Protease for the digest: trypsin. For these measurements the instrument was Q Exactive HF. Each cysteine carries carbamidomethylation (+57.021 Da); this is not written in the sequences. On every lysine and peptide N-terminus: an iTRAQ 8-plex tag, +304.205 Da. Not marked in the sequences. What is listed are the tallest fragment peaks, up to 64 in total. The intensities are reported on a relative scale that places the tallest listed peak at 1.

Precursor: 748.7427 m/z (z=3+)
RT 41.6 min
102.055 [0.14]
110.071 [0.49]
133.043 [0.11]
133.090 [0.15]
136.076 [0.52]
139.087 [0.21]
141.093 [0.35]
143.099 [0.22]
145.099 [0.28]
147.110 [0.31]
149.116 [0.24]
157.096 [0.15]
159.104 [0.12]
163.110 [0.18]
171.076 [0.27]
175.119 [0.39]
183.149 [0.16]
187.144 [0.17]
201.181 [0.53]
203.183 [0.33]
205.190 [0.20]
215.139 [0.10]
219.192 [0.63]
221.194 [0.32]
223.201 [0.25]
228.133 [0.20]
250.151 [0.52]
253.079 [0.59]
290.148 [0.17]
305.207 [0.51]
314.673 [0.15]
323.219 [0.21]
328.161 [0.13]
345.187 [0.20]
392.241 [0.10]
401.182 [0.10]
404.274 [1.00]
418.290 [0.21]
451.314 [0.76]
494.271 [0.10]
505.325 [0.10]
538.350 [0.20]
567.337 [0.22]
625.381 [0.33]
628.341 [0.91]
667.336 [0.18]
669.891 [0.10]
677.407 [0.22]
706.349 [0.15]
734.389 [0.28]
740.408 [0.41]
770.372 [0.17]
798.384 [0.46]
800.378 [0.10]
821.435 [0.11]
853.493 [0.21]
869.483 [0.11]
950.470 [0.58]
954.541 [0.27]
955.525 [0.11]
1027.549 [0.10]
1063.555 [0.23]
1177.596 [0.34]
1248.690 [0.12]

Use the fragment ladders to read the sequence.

The precursor at m/z 748.7427, charge 3+, has a neutral mass of 2243.206 Da.

Reading from the C-terminal end, the y series starts at water plus a proton (19.018):
y1 451.314: +432.296 = K(+304.21)
y2 538.350: +87.036 = S
y3 625.381: +87.031 = S
y4 740.408: +115.027 = D
y5 853.493: +113.085 = L/I
y6 954.541: +101.048 = T
Between the last y ion and the whole peptide (MH+): 1289.67 = an unresolved gap

b ladder, read from the N-terminal end, beginning with a proton (1.007):
b1 392.241: +391.234 = S with the terminal +304.21
b2 505.325: +113.084 = L/I
b4 734.389: +229.064 = a gap that fits D + N (order open)
b5 821.435: +87.046 = S
b6 950.470: +129.035 = E
b7 1063.555: +113.085 = L/I
b8 1177.596: +114.041 = N

Across the two ladders, b 1177.596 to the complement of y 954.541: 113.08 = L/I

So far the sequence reads SL{229.064}SELNLTLDSSK, with masses in place of the unread parts. Mass does not tell L from I, so L stands for either.

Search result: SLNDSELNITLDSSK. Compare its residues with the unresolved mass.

229.064 = ND (calculated 229.070)
The whole peptide comes to 2243.211 Da, against 2243.206 measured.

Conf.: very strong, 99%
Interpreted peaks: 451.314 [y1], 950.470 [b6], 740.408 [y4], 1177.596 [b8], 625.381 [y3], 734.389 [b4], 954.541 [y6], 1063.555 [b7], 853.493 [y5], 538.350 [y2], 102.055 [Imm-E], 821.435 [b5], 392.241 [b1], 505.325 [b2]